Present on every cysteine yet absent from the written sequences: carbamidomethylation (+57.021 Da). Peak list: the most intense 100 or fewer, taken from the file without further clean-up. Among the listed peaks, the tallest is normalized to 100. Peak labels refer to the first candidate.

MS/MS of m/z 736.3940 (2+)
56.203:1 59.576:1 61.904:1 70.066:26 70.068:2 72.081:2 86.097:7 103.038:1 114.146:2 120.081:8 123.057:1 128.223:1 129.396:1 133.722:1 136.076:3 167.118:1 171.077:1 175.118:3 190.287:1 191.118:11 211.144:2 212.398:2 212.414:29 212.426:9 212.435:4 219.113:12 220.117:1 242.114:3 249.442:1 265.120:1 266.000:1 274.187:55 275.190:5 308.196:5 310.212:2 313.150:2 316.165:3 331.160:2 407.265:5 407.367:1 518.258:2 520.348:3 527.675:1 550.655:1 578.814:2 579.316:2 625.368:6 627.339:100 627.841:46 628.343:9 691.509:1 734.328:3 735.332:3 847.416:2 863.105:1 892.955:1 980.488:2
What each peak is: 175.118 = y(1) +R, 274.187 = y(2) +V, 518.258 = y(4) +ED, 734.328 = y(6) +SE, 847.416 = y(7) +I, 578.814 = y(10)++ +PLV, 627.339 = y(11)++ +P, 219.113 = b(2) +FA, 316.165 = b(3) +P, 625.368 = b(6) +PLV, 191.118 = a(2), 211.144 = int(PL), 308.196 = int(PPL), 310.212 = int(PLV), 407.265 = int(PPLV), 520.348 = int(PPLVI), 70.066 = Imm-P, 72.081 = Imm-V, 86.097 = Imm-L/I, 120.081 = Imm-F, 220.117 = b(2) isotope, 275.190 = y(2) isotope, 579.316 = y(10)++ isotope, 627.841 = y(11)++ isotope, 628.343 = y(11)++ 2nd isotope
Potential peptides:
1. FAPPLVISEEDVR	0.99
Monoisotopic mass: 1470.7718 Da
Intensity explained: 79%
Bonds covered: 7 of 12
Measured neutral mass: 1470.773 Da
Order taken from the database: F1-A2, P4-V6, S8-E9, E10-D11

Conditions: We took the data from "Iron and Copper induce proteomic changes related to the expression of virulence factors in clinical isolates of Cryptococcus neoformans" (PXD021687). organism=Cryptococcus neoformans VNI. The study asks how combined iron and copper exposure changes the cytoplasmic proteome of two clinical isolates of Cryptococcus neoformans var. grubii VNI with high and low pathogenicity. Each isolate was grown in minimal medium with or without 50 µM iron plus 500 µM copper, in four biological replicates, and the conditions were compared by label-free quantitative proteomics. The sample: strain: clinical isolate 2807 (VNI); material: cytoplasmic protein extract of yeast cells; medium: minimal medium. Proteins were subjected to digestion with trypsin. MS/MS acquired on Q Exactive HF.